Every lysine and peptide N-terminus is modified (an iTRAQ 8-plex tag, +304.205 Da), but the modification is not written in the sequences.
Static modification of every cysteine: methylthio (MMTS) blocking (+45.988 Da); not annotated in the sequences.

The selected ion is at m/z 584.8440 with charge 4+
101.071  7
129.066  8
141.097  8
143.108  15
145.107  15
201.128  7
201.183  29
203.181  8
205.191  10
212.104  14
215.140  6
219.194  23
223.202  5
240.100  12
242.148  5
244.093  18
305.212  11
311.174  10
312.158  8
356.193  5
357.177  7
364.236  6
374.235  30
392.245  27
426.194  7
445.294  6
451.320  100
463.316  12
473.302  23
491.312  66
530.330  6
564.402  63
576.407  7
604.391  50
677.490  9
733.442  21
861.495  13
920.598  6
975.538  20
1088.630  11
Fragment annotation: Imm-Q at 101.071, int IQ at 242.148, int DQ at 244.093, whole tag at 305.212, int QGGI at 356.193, int DQL at 357.177, b1 at 392.245, y1 at 451.320, a2 at 463.316, b2-H2O at 473.302, b2 at 491.312, y2 at 564.402, a3 at 576.407, b3 at 604.391, y3 at 677.490, b4 at 733.442, b5 at 861.495, b7 at 975.538, b8 at 1088.630
Sequences that fit: {"SVIEQGGIQTVDQLIK": "99%"}
Modifications: only the fixed ones
Elemental formula: C89[13C]14H178N26[15N]2O32
Theoretical neutral mass: 2335.3572 Da
Precursor error: -4.4 ppm
Matched intensity: 67%
Cleavages seen: 10 of 15
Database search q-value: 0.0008
Source protein: Programmed cell death 6-interacting protein (PDCD6IP, Q8WUM4)
Protein's organism: Homo sapiens
Measured neutral mass: 2335.347 Da
Residues the ladder does not order: Q9-Q13

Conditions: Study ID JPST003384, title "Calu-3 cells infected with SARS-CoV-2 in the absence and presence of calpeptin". Sample organism: Homo sapiens. The study examines how the proteome of the human lung adenocarcinoma cell line Calu-3 changes on SARS-CoV-2 infection. Infection was done with and without calpeptin, a cysteine protease inhibitor that acts on the viral protease Mpro and on host cathepsin L and calpain. Each sample was fractionated, apparently by cation exchange, and the fractions were analysed by LC-MS/MS. Recorded for this sample: strain: Calu-3; material: cells. Proteins were proteolysed with trypsin. Instrument | TripleTOF 5600.